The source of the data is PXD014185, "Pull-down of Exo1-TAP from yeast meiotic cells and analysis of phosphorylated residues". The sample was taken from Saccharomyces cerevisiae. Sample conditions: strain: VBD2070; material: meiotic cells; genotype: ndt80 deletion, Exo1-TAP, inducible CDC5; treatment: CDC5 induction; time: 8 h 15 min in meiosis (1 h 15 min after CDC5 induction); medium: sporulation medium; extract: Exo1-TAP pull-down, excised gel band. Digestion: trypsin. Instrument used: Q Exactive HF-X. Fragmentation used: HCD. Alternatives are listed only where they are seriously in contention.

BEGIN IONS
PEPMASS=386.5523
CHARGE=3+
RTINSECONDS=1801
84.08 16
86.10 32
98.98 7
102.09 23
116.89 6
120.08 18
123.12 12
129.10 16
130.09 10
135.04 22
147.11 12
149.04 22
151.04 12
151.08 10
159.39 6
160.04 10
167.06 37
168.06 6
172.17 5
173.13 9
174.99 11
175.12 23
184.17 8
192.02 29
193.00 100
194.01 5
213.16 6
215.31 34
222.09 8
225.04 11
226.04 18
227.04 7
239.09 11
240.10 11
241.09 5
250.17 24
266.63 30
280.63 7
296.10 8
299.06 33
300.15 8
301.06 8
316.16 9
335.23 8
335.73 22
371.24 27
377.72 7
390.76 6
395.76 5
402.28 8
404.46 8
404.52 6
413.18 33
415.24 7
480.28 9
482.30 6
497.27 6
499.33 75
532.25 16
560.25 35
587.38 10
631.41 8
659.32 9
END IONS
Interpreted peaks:
499.33	y4
560.25	b4
413.18	b3
250.17	y4(2+)
120.08	immonium F
532.25	a4
84.08	immonium K-NH3
129.10	y1-H2O
147.11	y1
130.09	y1-NH3
659.32	b5
402.28	y3
280.63	b4(2+)
497.27	b8-H2O(2+)
482.30	y4-NH3
Rank 1: (+26)-DDRFVPVRK - 80%
Precursor neutral mass: 1156.635 Da